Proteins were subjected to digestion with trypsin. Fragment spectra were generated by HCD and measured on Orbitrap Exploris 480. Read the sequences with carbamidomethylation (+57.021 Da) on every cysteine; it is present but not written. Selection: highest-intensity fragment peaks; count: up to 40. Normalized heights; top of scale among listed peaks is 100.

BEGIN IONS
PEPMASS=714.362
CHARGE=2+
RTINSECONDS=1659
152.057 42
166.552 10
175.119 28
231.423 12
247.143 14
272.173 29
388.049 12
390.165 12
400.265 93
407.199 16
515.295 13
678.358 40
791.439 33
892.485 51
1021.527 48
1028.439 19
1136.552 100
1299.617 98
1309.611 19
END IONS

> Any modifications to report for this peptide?
No modification to report.

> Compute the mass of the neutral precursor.
It is 1426.709 Da, since (m/z − 1.00728) × 2 gives that value.

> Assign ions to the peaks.
175.119 [y1 +R]; 272.173 [y2 +P]; 400.265 [y3 +K]; 515.295 [y4 +D]; 678.358 [y5 +Y]; 791.439 [y6 +L]; 892.485 [y7 +T]; 1021.527 [y8 +E]; 1136.552 [y9 +D]; 1299.617 [y10 +Y]; 390.165 [b3-NH3]

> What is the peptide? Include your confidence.
KYDETLYDKPR
Match confidence: high, 99%

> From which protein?
GTPase Obg (obg, Q1LIQ0), residues 269 to 279.